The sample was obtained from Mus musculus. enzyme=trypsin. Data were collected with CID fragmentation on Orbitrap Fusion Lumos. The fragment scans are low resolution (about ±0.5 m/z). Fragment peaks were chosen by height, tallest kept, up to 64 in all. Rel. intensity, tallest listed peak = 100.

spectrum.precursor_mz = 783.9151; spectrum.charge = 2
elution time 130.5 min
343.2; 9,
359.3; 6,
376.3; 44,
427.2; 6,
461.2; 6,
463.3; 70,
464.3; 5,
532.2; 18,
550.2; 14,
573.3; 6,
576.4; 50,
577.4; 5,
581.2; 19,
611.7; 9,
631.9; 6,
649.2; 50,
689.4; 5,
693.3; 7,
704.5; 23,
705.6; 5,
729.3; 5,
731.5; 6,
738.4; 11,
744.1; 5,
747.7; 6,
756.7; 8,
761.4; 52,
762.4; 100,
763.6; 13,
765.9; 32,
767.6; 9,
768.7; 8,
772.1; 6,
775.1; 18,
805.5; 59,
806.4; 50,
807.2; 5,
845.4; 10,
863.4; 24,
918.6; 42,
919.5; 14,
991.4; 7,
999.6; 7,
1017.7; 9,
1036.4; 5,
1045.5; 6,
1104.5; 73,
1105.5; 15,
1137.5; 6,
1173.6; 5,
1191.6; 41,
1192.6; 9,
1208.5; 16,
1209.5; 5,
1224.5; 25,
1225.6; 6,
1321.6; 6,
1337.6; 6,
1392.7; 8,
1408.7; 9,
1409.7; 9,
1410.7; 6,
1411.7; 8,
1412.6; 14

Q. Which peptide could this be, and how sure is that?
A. (+42.01)-M(+15.99)DSSAVITQISK(+229.16)
Confidence in the match: 99%

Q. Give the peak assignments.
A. 762.4: b_7; 1104.5: b_10; 463.3: y_2; 805.5: y_5; 649.2: b_6; 576.4: y_3; 376.3: y_1; 918.6: y_6; 1191.6: b_11; 863.4: b_8; 704.5: y_4; 532.2: b_5-H2O; 775.1: precursor-H2O²⁺; 1105.5: b_10 M+1; 550.2: b_5; 919.5: y_6 M+1; 763.6: b_7 M+1; 845.4: b_8-H2O; 1192.6: b_11 M+1; 1017.7: y_7; 991.4: b_9; 999.6: y_7-H2O; 359.3: y_1-NH3; 631.9: y_10²⁺; 461.2: b_4-H2O; 577.4: y_3 M+1; 689.4: y_11²⁺; 1173.6: b_11-H2O; 705.6: y_4 M+1; 464.3: y_2 M+1

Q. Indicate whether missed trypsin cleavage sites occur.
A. Zero missed sites.

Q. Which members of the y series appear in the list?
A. y1, y2, y3, y4, y5, y6, y7, y10 and y11.

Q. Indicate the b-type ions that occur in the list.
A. b5, b6, b7, b8, b9, b10 and b11.